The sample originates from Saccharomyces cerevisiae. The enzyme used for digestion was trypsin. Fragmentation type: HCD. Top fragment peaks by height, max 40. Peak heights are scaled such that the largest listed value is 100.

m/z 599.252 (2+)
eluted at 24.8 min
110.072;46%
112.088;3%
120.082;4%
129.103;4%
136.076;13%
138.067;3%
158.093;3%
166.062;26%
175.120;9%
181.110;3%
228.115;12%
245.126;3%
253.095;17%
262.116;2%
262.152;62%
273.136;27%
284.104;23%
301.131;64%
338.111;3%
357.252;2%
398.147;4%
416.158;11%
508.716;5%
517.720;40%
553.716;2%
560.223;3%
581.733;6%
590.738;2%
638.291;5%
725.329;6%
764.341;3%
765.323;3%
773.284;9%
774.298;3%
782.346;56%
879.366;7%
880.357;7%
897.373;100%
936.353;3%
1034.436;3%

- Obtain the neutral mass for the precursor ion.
  1196.489 Da, the result of (m/z minus 1.00728) times 2.

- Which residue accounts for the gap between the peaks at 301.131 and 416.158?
  The spacing of 115.027 matches aspartate (D), whose residue mass is 115.027.

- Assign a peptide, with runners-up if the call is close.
  YHDGSFNDSR [99%]

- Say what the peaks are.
  Imm-H (110.07), Imm-R-NH3 (112.09), Imm-F (120.08), Imm-Y (136.08), y1-NH3 (158.09), y1 (175.12), y2-NH3 (245.13), internal HD (253.10), y2 (262.15), a2 (273.14), b2 (301.13), b3-H2O (398.15), b3 (416.16), y9-H2O++ (508.72), y9++ (517.72), p-NH3++ (590.74), y5 (638.29), y6 (725.33), y7-H2O (764.34), y7-NH3 (765.32), y7 (782.35), y8-H2O (879.37), y8 (897.37), b8 (936.35), y9 (1034.44)

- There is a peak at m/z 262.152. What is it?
  The peak at m/z 262.152 is assigned to y2, which represents the last 2 residues (SR), charge 1+.

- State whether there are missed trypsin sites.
  No missed cleavages.

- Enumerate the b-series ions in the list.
  b2, b3 and b8.